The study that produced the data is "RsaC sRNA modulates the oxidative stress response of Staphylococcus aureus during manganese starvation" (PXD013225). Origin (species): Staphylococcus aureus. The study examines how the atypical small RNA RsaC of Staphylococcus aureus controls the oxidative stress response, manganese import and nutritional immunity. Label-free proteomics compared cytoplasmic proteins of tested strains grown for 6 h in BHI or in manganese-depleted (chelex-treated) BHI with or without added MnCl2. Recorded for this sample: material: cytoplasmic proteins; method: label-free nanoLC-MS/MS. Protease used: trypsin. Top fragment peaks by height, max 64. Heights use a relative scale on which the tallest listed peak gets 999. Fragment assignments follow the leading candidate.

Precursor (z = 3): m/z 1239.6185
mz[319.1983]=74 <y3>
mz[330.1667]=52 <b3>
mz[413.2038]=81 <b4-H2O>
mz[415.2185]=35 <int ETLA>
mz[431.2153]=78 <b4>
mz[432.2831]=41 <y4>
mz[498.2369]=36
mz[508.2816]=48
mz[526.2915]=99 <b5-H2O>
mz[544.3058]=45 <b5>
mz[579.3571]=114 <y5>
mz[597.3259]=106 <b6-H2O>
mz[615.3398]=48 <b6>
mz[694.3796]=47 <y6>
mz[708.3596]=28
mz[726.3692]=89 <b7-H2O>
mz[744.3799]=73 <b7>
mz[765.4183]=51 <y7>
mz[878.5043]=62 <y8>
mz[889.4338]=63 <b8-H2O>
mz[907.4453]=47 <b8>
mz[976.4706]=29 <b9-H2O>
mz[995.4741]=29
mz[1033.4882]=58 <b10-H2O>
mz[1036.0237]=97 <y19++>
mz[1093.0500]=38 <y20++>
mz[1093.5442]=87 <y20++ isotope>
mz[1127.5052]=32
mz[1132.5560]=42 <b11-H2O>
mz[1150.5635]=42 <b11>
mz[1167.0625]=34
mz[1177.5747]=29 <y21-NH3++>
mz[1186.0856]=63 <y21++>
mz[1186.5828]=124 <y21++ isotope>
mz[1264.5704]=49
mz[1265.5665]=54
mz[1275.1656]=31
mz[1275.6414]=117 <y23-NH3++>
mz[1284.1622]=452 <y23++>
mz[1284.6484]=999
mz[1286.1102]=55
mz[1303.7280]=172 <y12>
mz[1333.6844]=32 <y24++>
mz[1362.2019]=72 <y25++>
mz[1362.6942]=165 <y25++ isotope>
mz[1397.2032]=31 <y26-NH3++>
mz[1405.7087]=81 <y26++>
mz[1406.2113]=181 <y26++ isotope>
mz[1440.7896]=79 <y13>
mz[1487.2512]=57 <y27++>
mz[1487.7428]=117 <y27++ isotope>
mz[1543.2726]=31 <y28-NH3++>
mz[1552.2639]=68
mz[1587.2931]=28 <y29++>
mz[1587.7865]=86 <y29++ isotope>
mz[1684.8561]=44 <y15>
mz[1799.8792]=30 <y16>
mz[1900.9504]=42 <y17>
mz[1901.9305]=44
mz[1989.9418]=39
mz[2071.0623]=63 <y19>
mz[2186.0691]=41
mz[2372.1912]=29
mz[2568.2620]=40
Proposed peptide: TVETLAEYSGVPVWNGLTDEDHPTQVLADFLTAK
P(correct): 0.99
Alternative assignments: n/a
Mods: none | Elemental formula: C167H254N40O56 | Calculated mass: 3715.8257 Da | Matched intensity: 69% | Bond coverage: 23 of 33